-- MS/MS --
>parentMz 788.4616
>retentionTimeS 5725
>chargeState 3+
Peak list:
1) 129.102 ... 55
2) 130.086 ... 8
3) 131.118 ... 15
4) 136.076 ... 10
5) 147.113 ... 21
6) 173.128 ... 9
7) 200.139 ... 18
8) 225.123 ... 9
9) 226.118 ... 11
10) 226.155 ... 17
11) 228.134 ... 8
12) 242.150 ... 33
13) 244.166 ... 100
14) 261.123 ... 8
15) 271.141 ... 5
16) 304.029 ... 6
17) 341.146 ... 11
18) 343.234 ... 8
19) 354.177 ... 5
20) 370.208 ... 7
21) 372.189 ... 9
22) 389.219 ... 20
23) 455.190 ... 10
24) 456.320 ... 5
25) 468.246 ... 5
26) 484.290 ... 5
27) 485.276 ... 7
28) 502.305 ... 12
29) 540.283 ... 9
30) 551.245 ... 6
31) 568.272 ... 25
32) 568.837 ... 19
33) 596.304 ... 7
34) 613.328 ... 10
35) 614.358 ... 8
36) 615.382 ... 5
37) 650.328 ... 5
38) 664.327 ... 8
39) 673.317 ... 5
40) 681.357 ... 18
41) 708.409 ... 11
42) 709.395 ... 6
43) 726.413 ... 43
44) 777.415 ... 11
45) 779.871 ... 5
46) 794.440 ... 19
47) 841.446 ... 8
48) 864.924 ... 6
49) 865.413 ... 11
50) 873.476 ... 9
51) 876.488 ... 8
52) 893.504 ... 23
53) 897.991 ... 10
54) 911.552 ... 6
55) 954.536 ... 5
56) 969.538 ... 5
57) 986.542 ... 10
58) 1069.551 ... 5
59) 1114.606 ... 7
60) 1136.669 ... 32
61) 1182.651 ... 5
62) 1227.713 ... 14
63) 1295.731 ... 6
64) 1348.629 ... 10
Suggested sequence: LQQDKIPYKIPQDNIILVPK
Chance of being right: 99%
Other contenders: n/a
Modifications: none; Matched intensity: 72%; Backbone bonds with an ion: 12 of 19; Protein match: Flagellar M-ring protein (fliF, A0AAI8ML49); Location: 72-91; Taxon: Helicobacter cinaedi; Order taken from the database: L1-Q2, D4-K5, P7-I10, P11-Q12, D13-N14
Labelled peaks:
* 129.102 = y1-H2O
* 130.086 = y1-NH3
* 136.076 = immonium Y
* 147.113 = y1
* 200.139 = internal NI-CO
* 225.123 = b2-NH3
* 226.118 = internal PQ
* 226.155 = y2-H2O
* 228.134 = internal NI
* 242.150 = b2
* 244.166 = y2
* 261.123 = internal PY
* 341.146 = internal PQD
* 343.234 = y3
* 370.208 = b3
* 372.189 = internal QDK
* 389.219 = internal PYK
* 455.190 = internal PQDN
* 456.320 = y4
* 502.305 = internal KIPY
* 568.272 = internal PQDNI
* 568.837 = y10²⁺
* 596.304 = b5-NH3
* 613.328 = b5
* 614.358 = b10²⁺
* 681.357 = internal PQDNII
* 708.409 = b6-H2O
* 709.395 = b6-NH3
* 726.413 = b6
* 841.446 = b14²⁺
* 897.991 = b15²⁺
* 911.552 = y8
* 954.536 = b16²⁺
* 1136.669 = y10
* 1227.713 = b10

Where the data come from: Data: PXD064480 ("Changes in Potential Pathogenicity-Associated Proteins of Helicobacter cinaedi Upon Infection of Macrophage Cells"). The origin of the sample is Helicobacter cinaedi CCUG 18818 = ATCC BAA-847. Cleavage enzyme: trypsin. The peptides were measured on Q Exactive HF.